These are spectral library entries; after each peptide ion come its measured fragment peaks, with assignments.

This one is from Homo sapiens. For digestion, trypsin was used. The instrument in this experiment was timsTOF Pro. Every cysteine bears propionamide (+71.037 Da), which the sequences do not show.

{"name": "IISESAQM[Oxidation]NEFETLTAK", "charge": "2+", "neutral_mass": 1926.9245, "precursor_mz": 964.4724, "mz": [296.194, 304.113, 319.199, 375.156, 425.240, 432.284, 443.253, 488.235, 503.209, 512.271, 530.282, 531.290, 533.332, 555.313, 574.332, 583.309, 600.271, 601.321, 618.350, 662.370, 712.366, 729.383, 809.436, 816.371, 836.405, 856.422, 857.254, 858.397, 876.420, 907.926, 922.473, 938.481, 955.399, 990.439, 991.457, 1052.527, 1119.495, 1135.560, 1199.555, 1257.718, 1310.592, 1327.618, 1395.607, 1398.655, 1399.675, 1467.665, 1468.654, 1478.626, 1485.687, 1535.719, 1610.734, 1615.733, 1684.737, 1701.766, 1779.782, 1797.821, 1847.945, 1862.913, 1892.901, 1909.921, 1927.933, 1928.743, 1929.009, 1931.865], "abundance": [5, 2, 34, 4, 4, 10, 6, 7, 3, 5, 3, 3, 11, 3, 2, 10, 4, 9, 2, 7, 3, 6, 21, 4, 2, 3, 2, 4, 4, 6, 4, 5, 2, 3, 3, 14, 4, 3, 20, 3, 7, 19, 3, 4, 10, 5, 5, 3, 17, 3, 3, 8, 10, 29, 3, 3, 2, 12, 5, 23, 100, 5, 8, 11], "assignment": ["b3-H2O", "int. SES", "y3", "", "b4-H2O", "y4", "b4", "", "", "b5-H2O", "b5", "", "y5", "", "", "b6-H2O", "", "b6", "", "y6", "", "b7", "y7", "", "", "", "", "b8-H2O", "b8", "y16++", "", "y8", "", "b9", "", "y9", "b10", "y10-CH4SO", "y10", "", "y11-NH3", "y11", "b12", "y12", "", "y13-H2O", "y13-NH3", "b13-H2O", "y13", "", "", "", "y15-NH3", "y15", "", "y16-NH3", "", "", "", "", "precursor", "", "", ""]}
Confidence: 0.99